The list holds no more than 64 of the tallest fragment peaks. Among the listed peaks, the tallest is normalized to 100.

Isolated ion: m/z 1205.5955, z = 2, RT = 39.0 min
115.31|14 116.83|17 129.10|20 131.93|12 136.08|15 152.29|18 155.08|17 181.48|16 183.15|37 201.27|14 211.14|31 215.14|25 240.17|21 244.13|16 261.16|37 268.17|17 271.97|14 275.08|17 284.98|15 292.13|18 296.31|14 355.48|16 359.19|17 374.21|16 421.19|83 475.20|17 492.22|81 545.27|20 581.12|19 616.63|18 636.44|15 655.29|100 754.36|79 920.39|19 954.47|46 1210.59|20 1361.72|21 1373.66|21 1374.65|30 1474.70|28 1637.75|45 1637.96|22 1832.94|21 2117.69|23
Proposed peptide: ITSGFGPIYTYQQSIVYAC[Carbamidomethyl]NK, 99%
Modifications: carbamidomethylation on C19; Elemental formula: C110H164N26O33S; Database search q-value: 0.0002; Observed mass: 2409.176 Da
Annotation: 655.29 (y5), 421.19 (y3), 492.22 (y4), 754.36 (y6), 954.47 (y8), 1637.75 (y13), 261.16 (y2), 183.15 (internal PI-CO), 211.14 (internal PI), 1374.65 (y11+i), 1474.70 (y12), 215.14 (b2), 1373.66 (y11), 129.10 (y1-H2O), 545.27 (b6-H2O), 1210.59 (y10), 292.13 (internal YQ), 275.08 (internal C[Carbamidomethyl]N), 475.20 (y4-NH3), 155.08 (internal GP), 268.17 (internal GPI), 359.19 (b4), 374.21 (internal PIY), 244.13 (y2-NH3), 136.08 (imm Y)

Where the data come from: Digestion was done with trypsin. Measured on Q Exactive.